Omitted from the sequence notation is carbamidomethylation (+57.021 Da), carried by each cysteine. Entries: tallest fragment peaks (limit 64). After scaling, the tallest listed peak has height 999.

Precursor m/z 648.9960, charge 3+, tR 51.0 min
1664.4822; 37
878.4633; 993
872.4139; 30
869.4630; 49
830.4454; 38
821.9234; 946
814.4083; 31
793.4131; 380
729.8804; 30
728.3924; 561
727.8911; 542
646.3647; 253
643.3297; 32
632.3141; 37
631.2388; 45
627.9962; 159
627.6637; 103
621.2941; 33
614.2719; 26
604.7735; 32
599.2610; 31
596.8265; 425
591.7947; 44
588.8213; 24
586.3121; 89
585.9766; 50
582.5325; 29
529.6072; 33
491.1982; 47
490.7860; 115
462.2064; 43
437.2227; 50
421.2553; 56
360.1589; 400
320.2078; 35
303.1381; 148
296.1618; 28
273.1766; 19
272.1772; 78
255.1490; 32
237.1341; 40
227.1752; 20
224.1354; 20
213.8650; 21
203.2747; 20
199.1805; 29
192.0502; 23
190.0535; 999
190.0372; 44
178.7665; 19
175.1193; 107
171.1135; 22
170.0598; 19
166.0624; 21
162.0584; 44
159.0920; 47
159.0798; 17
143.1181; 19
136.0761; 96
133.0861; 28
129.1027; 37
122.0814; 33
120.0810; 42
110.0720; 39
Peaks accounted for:
  120.0810 immonium F
  136.0761 immonium Y
  143.1181 internal LG-CO
  162.0584 a1
  171.1135 internal LG
  175.1193 y1
  190.0535 b1
  296.1618 b3-CH4SO
  303.1381 b2
  360.1589 b3
  490.7860 y8(2+)
  491.1982 b4
  585.9766 y15(3+)
  586.3121 y15(3+)+i
  596.8265 y10(2+)
  627.6637 parent-CH4SO(3+)
  627.9962 parent-CH4SO(3+)+i
  646.3647 y11(2+)
  727.8911 y12(2+)
  728.3924 y12(2+)+i
  793.4131 y13(2+)
  821.9234 y14(2+)
  869.4630 y15-H2O(2+)
  878.4633 y15(2+)
Best candidate: [Acetyl]-M[Oxidation]LGMYVPDRFSLKSSR
Probability: 0.99
Mods: acetylation on the N-terminus and oxidation on M1; Protein match: PR domain zinc finger protein 5 (PRDM5, Q9NQX1); Protein positions: 1-16; Protein's organism: Homo sapiens; Observed mass: 1943.966 Da; Order not shown by the fragments: P7-D8, R9-S15

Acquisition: Taxonomy: Homo sapiens. The proteins underwent trypsin digestion. The fragments were produced by HCD.